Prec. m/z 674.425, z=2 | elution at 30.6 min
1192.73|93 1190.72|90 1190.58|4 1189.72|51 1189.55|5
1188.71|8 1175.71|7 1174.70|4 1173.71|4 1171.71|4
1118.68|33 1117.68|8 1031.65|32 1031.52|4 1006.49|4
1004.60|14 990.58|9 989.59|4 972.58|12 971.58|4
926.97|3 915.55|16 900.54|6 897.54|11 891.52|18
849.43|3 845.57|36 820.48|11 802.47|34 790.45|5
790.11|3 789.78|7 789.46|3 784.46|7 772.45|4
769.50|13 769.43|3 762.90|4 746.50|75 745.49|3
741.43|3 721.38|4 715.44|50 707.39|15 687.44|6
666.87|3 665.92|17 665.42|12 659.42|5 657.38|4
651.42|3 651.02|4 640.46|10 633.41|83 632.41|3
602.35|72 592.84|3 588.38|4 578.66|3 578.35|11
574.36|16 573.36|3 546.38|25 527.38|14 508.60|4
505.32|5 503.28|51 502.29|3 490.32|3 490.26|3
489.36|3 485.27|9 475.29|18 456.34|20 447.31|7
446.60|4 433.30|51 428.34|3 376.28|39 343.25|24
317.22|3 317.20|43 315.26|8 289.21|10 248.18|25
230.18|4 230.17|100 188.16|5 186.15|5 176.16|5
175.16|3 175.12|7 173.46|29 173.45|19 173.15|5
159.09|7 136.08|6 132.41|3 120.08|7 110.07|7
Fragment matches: 376.28 (y1+), 433.30 (y2+), 546.38 (y3+), 633.41 (y4+), 746.50 (y5+), 845.57 (y6+), 1031.65 (y7+), 317.20 (b1+), 503.28 (b2+), 602.35 (b3+), 715.44 (b4+), 802.47 (b5+), 915.55 (b6+), 972.58 (b7+), 485.27 (b2-H2O+), 784.46 (b5-H2O+), 897.54 (b6-H2O+), 289.21 (a1+), 475.29 (a2+), 574.36 (a3+), 687.44 (a4+), 665.42 (parent-H2O++), 159.09 (imm(W)), 230.17 (tag ion), 665.92 (parent-H2O++ M+1)
Assignment: [TMT6plex]-SWVISLGK[TMT6plex]
Chance of being right: 99%
Also possible: none
Modified residues: a TMT 6/10/11-plex tag on the N-terminus and a TMT 6/10/11-plex tag on K8
Elemental formula: C58[13C]8H108N12[15N]2O15
Monoisotopic mass: 1346.8328 Da
Bond coverage: 7 of 7
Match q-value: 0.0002
Source protein: Dynein axonemal heavy chain 10 (DNAH10, Q8IVF4)
Precursor neutral mass: 1346.835 Da
Order not fixed by the main ion series: none
Apparently also in the isolation window: [TMT6plex]-LIALEMAK[TMT6plex], charge 2, m/z 673.93; its peaks: 447.31 (y2+), 456.34 (b2+), 527.38 (b3+), 578.35 (y3+), 640.46 (b4+), 707.39 (y4+), 769.50 (b5+), 820.48 (y5+), 891.52 (y6+), 900.54 (b6+), 971.58 (b7+), 1004.60 (y7+)

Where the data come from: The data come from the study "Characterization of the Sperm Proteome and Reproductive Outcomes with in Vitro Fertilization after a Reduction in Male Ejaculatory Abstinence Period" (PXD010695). Sample source (organism): Homo sapiens. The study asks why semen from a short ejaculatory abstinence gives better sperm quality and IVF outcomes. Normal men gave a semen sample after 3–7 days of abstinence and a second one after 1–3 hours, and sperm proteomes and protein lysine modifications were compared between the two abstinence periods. Experimental condition: material: sperm from semen; clinical group: normal. Digestion was done with trypsin. Instrument and fragmentation method: Orbitrap Fusion, HCD.